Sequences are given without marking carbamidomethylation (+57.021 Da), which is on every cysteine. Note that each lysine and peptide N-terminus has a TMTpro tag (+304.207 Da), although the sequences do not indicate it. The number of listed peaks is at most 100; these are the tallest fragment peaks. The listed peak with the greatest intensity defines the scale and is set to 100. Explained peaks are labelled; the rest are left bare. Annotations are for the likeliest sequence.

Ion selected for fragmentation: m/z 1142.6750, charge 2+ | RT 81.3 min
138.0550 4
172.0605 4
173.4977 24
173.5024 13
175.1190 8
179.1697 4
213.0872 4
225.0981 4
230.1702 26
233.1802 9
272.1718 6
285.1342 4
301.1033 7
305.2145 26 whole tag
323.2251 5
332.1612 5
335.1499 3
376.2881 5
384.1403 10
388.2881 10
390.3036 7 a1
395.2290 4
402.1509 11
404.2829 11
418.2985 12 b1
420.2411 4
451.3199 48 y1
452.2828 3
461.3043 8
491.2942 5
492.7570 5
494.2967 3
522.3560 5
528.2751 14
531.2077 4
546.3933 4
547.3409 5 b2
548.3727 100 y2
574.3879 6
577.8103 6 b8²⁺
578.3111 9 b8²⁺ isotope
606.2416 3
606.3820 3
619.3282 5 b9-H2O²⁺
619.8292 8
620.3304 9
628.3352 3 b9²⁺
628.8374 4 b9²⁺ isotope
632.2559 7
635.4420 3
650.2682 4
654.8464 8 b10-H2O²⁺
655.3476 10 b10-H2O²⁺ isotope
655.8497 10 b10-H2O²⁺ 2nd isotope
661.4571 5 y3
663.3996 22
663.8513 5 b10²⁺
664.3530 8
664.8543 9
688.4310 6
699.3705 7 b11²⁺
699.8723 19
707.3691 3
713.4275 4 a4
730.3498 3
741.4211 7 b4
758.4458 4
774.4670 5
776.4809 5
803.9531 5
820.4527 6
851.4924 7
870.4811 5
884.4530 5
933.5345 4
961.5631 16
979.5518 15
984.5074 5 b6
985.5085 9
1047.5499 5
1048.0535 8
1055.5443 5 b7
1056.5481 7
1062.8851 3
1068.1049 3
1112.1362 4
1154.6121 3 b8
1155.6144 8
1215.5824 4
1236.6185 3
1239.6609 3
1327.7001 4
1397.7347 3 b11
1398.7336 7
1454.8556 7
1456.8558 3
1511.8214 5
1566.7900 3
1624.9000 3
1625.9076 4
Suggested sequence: IEGHQDAVTAALLIPK
Reliability: high, 99%
Alternative assignments: none close
Mods: only the fixed ones; Theoretical neutral mass: 2283.3448 Da; Error: -4.1 ppm; Share of listed intensity explained: 37%; Observed mass: 2283.335 Da

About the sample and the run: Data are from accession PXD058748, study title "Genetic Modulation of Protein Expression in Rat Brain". Sample species: Rattus norvegicus. The sample: material: whole brain. The enzyme used for digestion was trypsin. The instrument was Orbitrap Fusion, and the fragmentation method was HCD.